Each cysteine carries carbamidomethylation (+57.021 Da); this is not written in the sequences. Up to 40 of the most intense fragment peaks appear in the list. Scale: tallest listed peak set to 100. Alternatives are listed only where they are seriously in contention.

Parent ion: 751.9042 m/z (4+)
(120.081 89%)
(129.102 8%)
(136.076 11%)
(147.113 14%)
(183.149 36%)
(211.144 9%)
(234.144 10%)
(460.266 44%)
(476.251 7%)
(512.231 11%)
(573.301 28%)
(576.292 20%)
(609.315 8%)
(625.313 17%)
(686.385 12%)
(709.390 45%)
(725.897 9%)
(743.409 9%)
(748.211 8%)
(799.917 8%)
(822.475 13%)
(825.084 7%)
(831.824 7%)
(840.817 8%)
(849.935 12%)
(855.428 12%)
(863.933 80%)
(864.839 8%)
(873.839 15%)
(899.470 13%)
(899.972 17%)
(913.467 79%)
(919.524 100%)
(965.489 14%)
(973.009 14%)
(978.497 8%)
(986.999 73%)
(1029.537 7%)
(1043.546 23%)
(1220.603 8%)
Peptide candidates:
1) CTLHLKPDERISFEVFLPIYQAISK 90%
Modifications: only the fixed ones; Precursor mass error: -0.5 ppm; Matched intensity: 84%; Bonds covered: 11 of 24; Order taken from the database: C1-H4, K6-D8, E9-E14, Y20-I23
Fragment matches: 147.113 = y1+, 234.144 = y2+, 709.390 = y6+, 822.475 = y7+, 919.524 = y8+, 460.266 = y8++, 512.231 = b4+, 625.313 = b5+, 965.489 = b8+, 863.933 = b14++, 576.292 = b14+++, 913.467 = b15++, 609.315 = b15+++, 986.999 = b16++, 1043.546 = b17++, 129.102 = y1-H2O+, 855.428 = b14-NH3++, 978.497 = b16-NH3++, 183.149 = int. LP-CO, 211.144 = int. LP, 476.251 = int. IYQA, 573.301 = int. PIYQA, 686.385 = int. PIYQAI, 120.081 = imm F, 136.076 = imm Y

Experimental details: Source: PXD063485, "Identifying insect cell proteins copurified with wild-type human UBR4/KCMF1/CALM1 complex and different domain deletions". The sample was obtained from Trichoplusia ni. Sample conditions: strain: High Five cells; material: purified recombinant human UBR4/KCMF1/CALM1 complex with copurified insect proteins; extract: HisTrap affinity and size-exclusion purification. Protease used: trypsin. Fragmentation by HCD; spectra measured on Orbitrap Exploris 480.